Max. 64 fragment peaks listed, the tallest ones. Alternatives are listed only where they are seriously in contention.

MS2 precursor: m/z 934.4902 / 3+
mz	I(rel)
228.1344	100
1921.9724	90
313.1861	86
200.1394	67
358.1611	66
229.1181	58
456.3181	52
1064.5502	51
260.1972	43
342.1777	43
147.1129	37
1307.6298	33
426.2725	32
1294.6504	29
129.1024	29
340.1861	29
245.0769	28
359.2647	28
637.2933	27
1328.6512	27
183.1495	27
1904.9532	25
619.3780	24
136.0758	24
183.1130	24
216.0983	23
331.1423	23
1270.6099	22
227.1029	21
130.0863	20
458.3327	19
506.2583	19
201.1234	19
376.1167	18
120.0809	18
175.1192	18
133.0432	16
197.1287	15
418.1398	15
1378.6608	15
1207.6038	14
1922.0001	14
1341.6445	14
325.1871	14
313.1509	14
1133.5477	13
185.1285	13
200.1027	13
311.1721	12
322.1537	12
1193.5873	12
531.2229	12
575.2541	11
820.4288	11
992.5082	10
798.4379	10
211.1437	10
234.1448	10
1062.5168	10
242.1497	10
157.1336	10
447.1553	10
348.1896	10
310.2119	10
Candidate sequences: {"NLNITNPIPEIIQAHANNLNTSANSK": "90%"}
Mods: none
Chemical formula: C119H197N37O41
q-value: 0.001
Neutral mass: 2800.449 Da
Fragment annotation:
mz,ion
129.1024,y1-H2O
130.0863,y1-NH3
147.1129,y1
200.1394,a2
228.1344,b2
234.1448,y2
313.1509,TNP internal
313.1861,IQA internal
325.1871,NPI internal
340.1861,IPE internal
342.1777,b3
348.1896,y3
426.2725,IIQA internal
506.2583,y5
1062.5168,y10
1133.5477,y11
1270.6099,y12
1341.6445,y13
1904.9532,y18-NH3
1921.9724,y18

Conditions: Organisms in this study: Spodoptera frugiperda and Trichoplusia ni. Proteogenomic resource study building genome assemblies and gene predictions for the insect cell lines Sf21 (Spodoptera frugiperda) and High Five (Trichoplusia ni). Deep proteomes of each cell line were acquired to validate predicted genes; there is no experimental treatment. enzyme=trypsin. These are deconvoluted peaks, so an ion of higher charge, the precursor included, can appear at its 1+ m/z.